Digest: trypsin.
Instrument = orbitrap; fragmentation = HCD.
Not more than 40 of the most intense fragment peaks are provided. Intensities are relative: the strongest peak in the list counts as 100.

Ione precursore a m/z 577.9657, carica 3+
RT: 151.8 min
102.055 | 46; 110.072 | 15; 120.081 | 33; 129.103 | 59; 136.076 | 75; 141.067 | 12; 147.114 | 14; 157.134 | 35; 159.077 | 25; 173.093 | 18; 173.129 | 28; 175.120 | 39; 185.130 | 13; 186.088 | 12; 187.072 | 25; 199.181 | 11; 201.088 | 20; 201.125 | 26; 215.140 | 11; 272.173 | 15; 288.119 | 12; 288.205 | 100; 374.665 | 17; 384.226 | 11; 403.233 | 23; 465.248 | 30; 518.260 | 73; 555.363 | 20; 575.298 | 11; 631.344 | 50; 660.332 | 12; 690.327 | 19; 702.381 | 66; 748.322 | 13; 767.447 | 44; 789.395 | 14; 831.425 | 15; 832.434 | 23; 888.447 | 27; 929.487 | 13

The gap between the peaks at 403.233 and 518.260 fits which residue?
A gap of 115.027 fits aspartate (D), residue mass 115.027.

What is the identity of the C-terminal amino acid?
Arginine [R].

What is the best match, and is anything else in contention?
LDKVTGETGEAIDDLR
P(correct): 99%
Could also be: none found

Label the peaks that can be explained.
288.205 y2, 518.260 y4, 702.381 y6, 631.344 y5, 102.055 immonium E, 175.120 y1, 888.447 y8, 201.125 a2, 403.233 y3, 831.425 y7, 288.119 TGE internal